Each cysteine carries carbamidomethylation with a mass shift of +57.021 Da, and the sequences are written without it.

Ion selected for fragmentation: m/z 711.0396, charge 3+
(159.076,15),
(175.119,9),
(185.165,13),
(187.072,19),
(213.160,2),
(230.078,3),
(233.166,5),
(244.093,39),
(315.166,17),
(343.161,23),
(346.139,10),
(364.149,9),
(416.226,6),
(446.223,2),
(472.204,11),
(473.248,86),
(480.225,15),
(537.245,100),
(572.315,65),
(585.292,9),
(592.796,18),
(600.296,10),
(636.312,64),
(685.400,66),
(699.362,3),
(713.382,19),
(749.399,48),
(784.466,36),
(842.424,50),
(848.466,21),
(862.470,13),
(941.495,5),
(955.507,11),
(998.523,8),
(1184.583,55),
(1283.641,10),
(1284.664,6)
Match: DAGVELKEINDVVLVGGM[Oxidation]TR, 99%
Chemical formula: C90H155N25O32S | Precursor mass error: -1.0 ppm | Matched intensity: 92% | Cleavages seen: 15 of 19 | Measured neutral mass: 2130.097 Da
Matched peaks:
(159.076,15) a2,
(175.119,9) y1,
(185.165,13) internal VL-CO,
(187.072,19) b2,
(213.160,2) internal VL,
(230.078,3) internal ND,
(233.166,5) ?,
(244.093,39) b3,
(315.166,17) a4,
(343.161,23) b4,
(346.139,10) ?,
(364.149,9) ?,
(416.226,6) y8-NH3++,
(446.223,2) ?,
(472.204,11) b5,
(473.248,86) y5-CH4SO,
(480.225,15) y4,
(537.245,100) y5,
(572.315,65) y6-CH4SO,
(585.292,9) b6,
(592.796,18) b11++,
(600.296,10) ?,
(636.312,64) y6,
(685.400,66) y7-CH4SO,
(699.362,3) ?,
(713.382,19) b7,
(749.399,48) y7,
(784.466,36) y8-CH4SO,
(842.424,50) b8,
(848.466,21) y8,
(862.470,13) ?,
(941.495,5) ?,
(955.507,11) b9,
(998.523,8) ?,
(1184.583,55) b11,
(1283.641,10) b12,
(1284.664,6) ?

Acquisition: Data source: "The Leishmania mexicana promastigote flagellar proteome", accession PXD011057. Derived from Leishmania mexicana MHOM/GT/2001/U1103. Conditions of this sample: run type: fraction series; time: promastigote stage; material: deflagellated cell bodies; extract: detergent-soluble (1% octylglucoside supernatant); fraction: gel slice 3. Peptides were produced with trypsin as the protease. Data acquired on Q Exactive.